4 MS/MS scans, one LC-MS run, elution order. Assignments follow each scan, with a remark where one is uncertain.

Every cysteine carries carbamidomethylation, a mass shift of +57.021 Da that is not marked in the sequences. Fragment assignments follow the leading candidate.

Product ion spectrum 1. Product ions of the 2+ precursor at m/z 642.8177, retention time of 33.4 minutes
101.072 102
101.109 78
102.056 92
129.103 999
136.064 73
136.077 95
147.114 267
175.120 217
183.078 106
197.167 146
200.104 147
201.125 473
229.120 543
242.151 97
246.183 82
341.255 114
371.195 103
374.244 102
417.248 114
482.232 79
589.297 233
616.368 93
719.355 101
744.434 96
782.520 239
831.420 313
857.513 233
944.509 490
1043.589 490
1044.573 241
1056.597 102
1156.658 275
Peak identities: nothing assigned
Match: unassigned
Measured neutral mass: 1283.621 Da

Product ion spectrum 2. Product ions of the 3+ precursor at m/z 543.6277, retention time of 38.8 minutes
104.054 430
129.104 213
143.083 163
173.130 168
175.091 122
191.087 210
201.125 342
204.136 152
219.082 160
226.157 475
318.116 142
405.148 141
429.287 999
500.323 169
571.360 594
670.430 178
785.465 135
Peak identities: 204.136 (y2 +GK), 429.287 (y4 +PK), 500.323 (y5 +A), 571.360 (y6 +A), 670.430 (y7 +V), 201.125 (b2 +IS), 129.104 (y1-H2O), 173.130 (a2), 143.083 (AA internal), 191.087 (SM-CO internal), 219.082 (SM internal), 226.157 (PK internal), 318.116 (MAD internal), 405.148 (SMAD internal), 104.054 (imm M)
Match: ISMADVDLNVAAPKGK - 0.90
Measured neutral mass: 1627.861 Da; Order taken from the database: I1-S2, M3-N9, P13-K14, G15-K16

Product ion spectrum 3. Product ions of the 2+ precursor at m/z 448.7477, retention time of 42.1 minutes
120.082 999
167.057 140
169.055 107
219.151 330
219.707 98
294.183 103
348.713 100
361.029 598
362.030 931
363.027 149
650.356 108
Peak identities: 294.183 (y2 +FK), 650.356 (y6), 219.151 (a2), 120.082 (imm F)
Match: FVADGIFK - 0.50 / something else - 0.50
Measured neutral mass: 895.481 Da

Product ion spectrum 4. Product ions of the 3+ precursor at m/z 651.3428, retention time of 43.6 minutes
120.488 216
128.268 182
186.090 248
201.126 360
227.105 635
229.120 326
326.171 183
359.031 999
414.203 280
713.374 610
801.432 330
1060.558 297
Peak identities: 801.432 (y7), 713.374 (y13^2), 229.120 (b2 +LD), 414.203 (b4 +AN), 201.126 (a2), 227.105 (PE internal), 326.171 (PEV internal)
Match: LDANIPEVAVEGPEGKWK - 0.60 / something else - 0.40
Measured neutral mass: 1951.007 Da

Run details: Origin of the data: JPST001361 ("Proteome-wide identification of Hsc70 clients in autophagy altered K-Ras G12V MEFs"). The sample analysed here came from Mus musculus. The peptides come from proteins digested with trypsin. Instrument used: Q Exactive.